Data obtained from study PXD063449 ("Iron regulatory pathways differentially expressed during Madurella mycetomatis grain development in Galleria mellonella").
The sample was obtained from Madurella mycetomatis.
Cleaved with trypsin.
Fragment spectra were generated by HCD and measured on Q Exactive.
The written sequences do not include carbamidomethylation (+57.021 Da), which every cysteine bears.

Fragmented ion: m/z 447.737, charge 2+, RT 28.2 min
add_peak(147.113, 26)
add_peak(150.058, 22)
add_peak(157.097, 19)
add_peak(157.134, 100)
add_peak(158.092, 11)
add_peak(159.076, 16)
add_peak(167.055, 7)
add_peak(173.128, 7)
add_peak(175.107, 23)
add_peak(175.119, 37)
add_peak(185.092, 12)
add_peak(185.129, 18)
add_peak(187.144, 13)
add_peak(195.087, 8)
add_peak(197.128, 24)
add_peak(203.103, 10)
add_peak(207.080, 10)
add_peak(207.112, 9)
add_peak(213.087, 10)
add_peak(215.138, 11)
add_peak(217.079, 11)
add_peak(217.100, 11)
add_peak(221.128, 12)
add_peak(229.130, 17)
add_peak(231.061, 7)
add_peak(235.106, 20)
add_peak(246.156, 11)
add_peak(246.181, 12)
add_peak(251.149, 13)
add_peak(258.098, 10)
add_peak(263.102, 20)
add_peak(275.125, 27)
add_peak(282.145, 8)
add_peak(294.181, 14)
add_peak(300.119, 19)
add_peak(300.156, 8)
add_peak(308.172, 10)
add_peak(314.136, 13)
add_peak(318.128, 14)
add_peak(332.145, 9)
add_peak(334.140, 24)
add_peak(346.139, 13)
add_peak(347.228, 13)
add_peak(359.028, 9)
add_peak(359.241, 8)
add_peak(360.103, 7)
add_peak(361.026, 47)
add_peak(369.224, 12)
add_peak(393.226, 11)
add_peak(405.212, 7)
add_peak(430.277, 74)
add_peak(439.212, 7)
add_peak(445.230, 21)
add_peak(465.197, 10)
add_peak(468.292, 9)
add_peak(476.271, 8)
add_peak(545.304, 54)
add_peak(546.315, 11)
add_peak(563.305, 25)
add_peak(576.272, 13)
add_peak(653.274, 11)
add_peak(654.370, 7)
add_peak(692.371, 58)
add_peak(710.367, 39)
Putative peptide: TTFDAIAR
Confidence: 99%
Monoisotopic mass: 893.4607 Da | Cleavages seen: 6 of 7 | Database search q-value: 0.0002 | Species: Madurella mycetomatis
Labelled peaks:
add_peak(147.113, 26) n/a
add_peak(150.058, 22) n/a
add_peak(157.097, 19) n/a
add_peak(157.134, 100) n/a
add_peak(158.092, 11) y1-17
add_peak(159.076, 16) n/a
add_peak(167.055, 7) n/a
add_peak(173.128, 7) n/a
add_peak(175.107, 23) a2
add_peak(175.119, 37) y1
add_peak(185.092, 12) b2-18
add_peak(185.129, 18) n/a
add_peak(187.144, 13) n/a
add_peak(195.087, 8) n/a
add_peak(197.128, 24) n/a
add_peak(203.103, 10) b2
add_peak(207.080, 10) n/a
add_peak(207.112, 9) n/a
add_peak(213.087, 10) n/a
add_peak(215.138, 11) n/a
add_peak(217.079, 11) n/a
add_peak(217.100, 11) n/a
add_peak(221.128, 12) n/a
add_peak(229.130, 17) y2-17
add_peak(231.061, 7) n/a
add_peak(235.106, 20) n/a
add_peak(246.156, 11) y2
add_peak(246.181, 12) n/a
add_peak(251.149, 13) n/a
add_peak(258.098, 10) n/a
add_peak(263.102, 20) n/a
add_peak(275.125, 27) n/a
add_peak(282.145, 8) n/a
add_peak(294.181, 14) n/a
add_peak(300.119, 19) n/a
add_peak(300.156, 8) DAI internal
add_peak(308.172, 10) n/a
add_peak(314.136, 13) n/a
add_peak(318.128, 14) n/a
add_peak(332.145, 9) n/a
add_peak(334.140, 24) FDA internal
add_peak(346.139, 13) n/a
add_peak(347.228, 13) n/a
add_peak(359.028, 9) n/a
add_peak(359.241, 8) y3
add_peak(360.103, 7) n/a
add_peak(361.026, 47) n/a
add_peak(369.224, 12) n/a
add_peak(393.226, 11) n/a
add_peak(405.212, 7) n/a
add_peak(430.277, 74) y4
add_peak(439.212, 7) n/a
add_peak(445.230, 21) n/a
add_peak(465.197, 10) b4
add_peak(468.292, 9) n/a
add_peak(476.271, 8) n/a
add_peak(545.304, 54) y5
add_peak(546.315, 11) n/a
add_peak(563.305, 25) n/a
add_peak(576.272, 13) n/a
add_peak(653.274, 11) n/a
add_peak(654.370, 7) n/a
add_peak(692.371, 58) y6
add_peak(710.367, 39) n/a